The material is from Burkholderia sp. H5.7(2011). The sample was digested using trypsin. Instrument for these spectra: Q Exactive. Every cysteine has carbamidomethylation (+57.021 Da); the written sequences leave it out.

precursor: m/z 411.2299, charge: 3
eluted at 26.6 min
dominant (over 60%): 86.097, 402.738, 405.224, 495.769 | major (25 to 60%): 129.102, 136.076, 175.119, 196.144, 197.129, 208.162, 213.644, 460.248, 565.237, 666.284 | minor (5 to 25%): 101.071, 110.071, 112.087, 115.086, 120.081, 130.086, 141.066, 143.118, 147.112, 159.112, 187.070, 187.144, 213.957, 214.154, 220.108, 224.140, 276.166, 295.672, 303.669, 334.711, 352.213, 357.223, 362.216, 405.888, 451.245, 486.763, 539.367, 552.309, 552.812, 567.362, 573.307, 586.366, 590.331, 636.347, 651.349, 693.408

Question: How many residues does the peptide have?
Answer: 11 residues long.

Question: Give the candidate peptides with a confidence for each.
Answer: QLADTIASTRR, 99%

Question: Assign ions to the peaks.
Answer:
86.097 → imm L/I
101.071 → a1
112.087 → imm R-NH3
175.119 → y1
187.070 → internal AD
214.154 → a2
224.140 → b2-H2O
295.672 → y5^2
352.213 → y6^2
402.738 → y7^2
405.224 → p-H2O^3
451.245 → y8-H2O^2
460.248 → y8^2
486.763 → y9-H2O^2
495.769 → y9^2
552.309 → y10^2
552.812 → y10^2 13C
573.307 → y5-NH3
590.331 → y5

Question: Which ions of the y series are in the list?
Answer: y1, y5, y6, y7, y8, y9 and y10.

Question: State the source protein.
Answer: ABC transporter ATP-binding protein (CO711_30750, A0ABN5D9Z5, Burkholderia cepacia), residues 903 to 913 (other genes whose proteins hold it: 8).

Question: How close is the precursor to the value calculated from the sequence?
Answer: theoretical_mz=411.2300; error=-0.1 ppm.

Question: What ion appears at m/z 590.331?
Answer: The peak at m/z 590.331 is the ion y5, which here means the last 5 residues (ASTRR), charge 1+.